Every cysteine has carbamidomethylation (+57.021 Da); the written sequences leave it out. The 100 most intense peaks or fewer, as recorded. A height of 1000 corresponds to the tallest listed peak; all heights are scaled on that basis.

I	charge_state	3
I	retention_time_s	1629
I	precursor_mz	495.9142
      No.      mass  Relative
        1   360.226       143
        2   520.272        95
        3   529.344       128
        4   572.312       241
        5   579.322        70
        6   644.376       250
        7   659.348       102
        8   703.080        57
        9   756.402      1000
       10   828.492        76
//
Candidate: NNAFPWPSPDGKR - probable, 90%
PTMs: none | Mass error: +3.2 ppm | Share of listed intensity explained: 67% | Bond coverage: 4 of 12 | Precursor neutral mass: 1484.721 Da | Order taken from the database: N1-F4, P5-W6, P9-R13
Peaks accounted for: 520.272 (y9^2+), 572.312 (y5), 659.348 (y6), 756.402 (y7)

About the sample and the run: The biological material was derived from Arabidopsis thaliana. Experimental condition: material: rosette leaf, StrepTactin affinity eluate. Proteolytic enzyme: trypsin. Acquired on Q Exactive.